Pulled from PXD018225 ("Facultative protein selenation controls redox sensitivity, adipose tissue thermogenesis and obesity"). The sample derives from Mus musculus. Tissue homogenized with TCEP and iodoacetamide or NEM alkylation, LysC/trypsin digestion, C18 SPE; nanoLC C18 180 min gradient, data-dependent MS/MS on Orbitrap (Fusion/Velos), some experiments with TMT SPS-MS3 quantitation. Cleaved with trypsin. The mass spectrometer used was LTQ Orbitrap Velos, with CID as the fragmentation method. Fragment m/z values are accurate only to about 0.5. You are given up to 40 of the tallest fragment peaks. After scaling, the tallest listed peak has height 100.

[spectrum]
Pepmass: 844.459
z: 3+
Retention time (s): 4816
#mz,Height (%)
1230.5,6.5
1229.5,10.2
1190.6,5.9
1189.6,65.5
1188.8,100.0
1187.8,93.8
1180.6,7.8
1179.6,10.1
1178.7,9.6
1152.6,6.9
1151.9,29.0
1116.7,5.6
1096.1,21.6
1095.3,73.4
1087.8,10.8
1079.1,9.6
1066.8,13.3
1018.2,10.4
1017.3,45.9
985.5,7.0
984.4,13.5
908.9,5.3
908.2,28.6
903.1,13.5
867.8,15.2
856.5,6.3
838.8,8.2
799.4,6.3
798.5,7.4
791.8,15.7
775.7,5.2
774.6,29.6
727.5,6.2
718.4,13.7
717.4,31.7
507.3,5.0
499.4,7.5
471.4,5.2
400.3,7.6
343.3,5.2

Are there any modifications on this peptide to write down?
Yes (a TMT 6/10/11-plex tag on the N-terminus, N-ethylmaleimide on C4 and a TMT 6/10/11-plex tag on K19).

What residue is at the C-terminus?
K, that is, lysine.

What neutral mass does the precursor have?
With 1.00728 as the proton mass, (m/z − 1.00728) × 3 = 2530.355 Da.

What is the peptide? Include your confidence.
[TMT6plex]-LGVC[Nethylmaleimide]AGESSAWGSVRPLMK[TMT6plex] (confident, 99%)

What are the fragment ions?
y2+ +MK[TMT6plex] at 507.3, y4+ +PL at 717.4, y8+ at 1116.7, y12++ at 774.6, y14++ +GE at 867.8, y15++ +A at 903.1, y16++ +C[Nethylmaleimide] at 1017.3, y17++ +V at 1066.8, y18++ +G at 1095.3, b1+ +[TMT6plex]-L at 343.3, b2+ +G at 400.3, b3+ +V at 499.4, b4+ +C[Nethylmaleimide] at 727.5, b5+ +A at 798.5, b7+ +GE at 984.4, b10+ +SSA at 1229.5, b15++ at 908.2, y5-NH3+ at 856.5, a3+ at 471.4, y4+ M+1 at 718.4, b7+ M+1 at 985.5, b10+ M+1 at 1230.5

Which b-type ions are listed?
b1, b2, b3, b4, b5, b7, b10 and b15.

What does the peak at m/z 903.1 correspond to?
For m/z 903.1, the assignment is y15++: the last 15 residues (AGESSAWGSVRPLMK), charge 2+.